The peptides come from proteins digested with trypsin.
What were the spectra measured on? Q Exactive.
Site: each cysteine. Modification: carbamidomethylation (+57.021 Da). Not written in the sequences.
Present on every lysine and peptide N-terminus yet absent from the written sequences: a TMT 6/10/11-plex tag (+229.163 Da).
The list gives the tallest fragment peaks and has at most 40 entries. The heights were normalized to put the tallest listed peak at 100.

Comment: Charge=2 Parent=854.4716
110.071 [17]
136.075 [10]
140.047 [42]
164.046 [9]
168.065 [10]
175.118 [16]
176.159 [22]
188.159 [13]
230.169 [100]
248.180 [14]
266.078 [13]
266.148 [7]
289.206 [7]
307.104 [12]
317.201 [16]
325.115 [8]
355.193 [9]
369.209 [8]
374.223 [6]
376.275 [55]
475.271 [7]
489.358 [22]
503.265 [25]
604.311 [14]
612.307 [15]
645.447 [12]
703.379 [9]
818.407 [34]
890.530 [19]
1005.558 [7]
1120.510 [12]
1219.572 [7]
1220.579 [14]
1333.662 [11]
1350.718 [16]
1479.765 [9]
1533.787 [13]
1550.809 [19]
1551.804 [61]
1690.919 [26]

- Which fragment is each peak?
  whole tag at 230.169, a1 at 289.206, b1 at 317.201, b2 at 374.223, y1 at 376.275, a3 at 475.271, y2 at 489.358, b3 at 503.265, b4 at 604.311, y4 at 645.447, b5 at 703.379, b6 at 818.407, y6 at 890.530, y7 at 1005.558, b9 at 1120.510, b10 at 1219.572

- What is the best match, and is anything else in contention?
  SGETVDMNGVLK (99%)

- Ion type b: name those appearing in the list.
  b1, b2, b3, b4, b5, b6, b9 and b10.

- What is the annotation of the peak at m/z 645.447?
  Peak m/z 645.447 -> y4: the last 4 residues (GVLK), charge 1+.